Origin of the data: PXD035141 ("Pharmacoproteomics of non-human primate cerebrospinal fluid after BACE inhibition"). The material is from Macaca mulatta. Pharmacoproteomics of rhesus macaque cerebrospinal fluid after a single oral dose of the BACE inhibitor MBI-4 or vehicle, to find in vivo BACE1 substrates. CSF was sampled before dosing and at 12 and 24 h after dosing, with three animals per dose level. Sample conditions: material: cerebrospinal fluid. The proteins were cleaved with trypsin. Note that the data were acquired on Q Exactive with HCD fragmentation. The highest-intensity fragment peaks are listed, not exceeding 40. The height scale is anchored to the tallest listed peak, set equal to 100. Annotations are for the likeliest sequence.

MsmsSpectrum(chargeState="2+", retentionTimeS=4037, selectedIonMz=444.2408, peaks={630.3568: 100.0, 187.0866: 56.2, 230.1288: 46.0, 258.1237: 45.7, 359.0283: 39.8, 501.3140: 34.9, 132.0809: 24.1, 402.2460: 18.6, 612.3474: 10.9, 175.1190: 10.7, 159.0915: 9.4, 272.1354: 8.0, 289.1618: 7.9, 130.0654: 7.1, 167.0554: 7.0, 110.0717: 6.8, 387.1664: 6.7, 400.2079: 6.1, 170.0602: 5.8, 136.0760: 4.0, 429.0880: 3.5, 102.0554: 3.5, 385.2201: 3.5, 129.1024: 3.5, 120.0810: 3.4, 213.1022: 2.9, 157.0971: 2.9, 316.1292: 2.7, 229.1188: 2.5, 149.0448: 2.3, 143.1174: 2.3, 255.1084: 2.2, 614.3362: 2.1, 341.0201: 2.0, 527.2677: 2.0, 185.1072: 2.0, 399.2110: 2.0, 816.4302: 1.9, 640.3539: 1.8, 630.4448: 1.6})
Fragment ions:
| m/z | ion |
|---|---|
| 102.0554 | Imm-E |
| 159.0915 | Imm-W |
| 175.1190 | y1 |
| 229.1188 | internal EV |
| 230.1288 | a2 |
| 258.1237 | b2 |
| 272.1354 | y2-NH3 |
| 289.1618 | y2 |
| 316.1292 | internal WE |
| 385.2201 | y3-NH3 |
| 387.1664 | b3 |
| 400.2079 | y6-NH3^2 |
| 402.2460 | y3 |
| 501.3140 | y4 |
| 612.3474 | y5-H2O |
| 630.3568 | y5 |
| 816.4302 | y6 |
Possible identities: {"AWEVINR": "high, 99%"}
Explained intensity: 63%
Backbone bonds with an ion: 6 of 6
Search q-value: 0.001
Observed mass: 886.467 Da
Residues the ladder does not order: none